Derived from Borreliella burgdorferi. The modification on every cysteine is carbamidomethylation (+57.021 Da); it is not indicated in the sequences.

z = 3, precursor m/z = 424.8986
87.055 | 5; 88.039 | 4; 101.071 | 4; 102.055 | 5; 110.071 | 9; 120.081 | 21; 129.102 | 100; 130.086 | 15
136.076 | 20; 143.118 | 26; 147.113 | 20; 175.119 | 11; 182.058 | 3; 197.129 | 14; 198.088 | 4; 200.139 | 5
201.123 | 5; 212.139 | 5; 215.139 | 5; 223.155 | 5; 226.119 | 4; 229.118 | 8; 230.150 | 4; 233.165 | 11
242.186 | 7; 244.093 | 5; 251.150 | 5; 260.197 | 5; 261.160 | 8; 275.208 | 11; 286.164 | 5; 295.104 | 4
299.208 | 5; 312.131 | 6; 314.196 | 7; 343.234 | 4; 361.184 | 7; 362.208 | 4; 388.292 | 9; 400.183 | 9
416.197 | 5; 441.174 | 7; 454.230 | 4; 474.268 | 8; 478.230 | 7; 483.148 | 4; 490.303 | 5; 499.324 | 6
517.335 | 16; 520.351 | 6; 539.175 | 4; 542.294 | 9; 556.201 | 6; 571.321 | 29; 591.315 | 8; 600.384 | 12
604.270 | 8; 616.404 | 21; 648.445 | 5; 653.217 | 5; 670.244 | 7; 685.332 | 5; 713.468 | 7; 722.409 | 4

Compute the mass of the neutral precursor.
1271.674 Da, obtained as 3 × (m/z − 1.00728).

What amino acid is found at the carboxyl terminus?
K (lysine).

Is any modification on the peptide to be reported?
Affirmative: phosphorylation on S7.

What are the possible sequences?
FVLNPFS(+79.97)LKK
Confidence: 99%

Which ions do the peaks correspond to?
87.055,immonium N
120.081,immonium F
129.102,y1-H2O
130.086,y1-NH3
147.113,y1
275.208,y2
388.292,y3
474.268,b4
571.321,b5
685.332,y5-NH3

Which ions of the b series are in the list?
b4 and b5.

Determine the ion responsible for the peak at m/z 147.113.
The peak at m/z 147.113 is the ion y1, which here means the last residue (K), charge 1+.

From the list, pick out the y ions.
y1, y2 and y3.

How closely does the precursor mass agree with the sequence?
m/z (calc) = 424.8966; error = +4.8 ppm.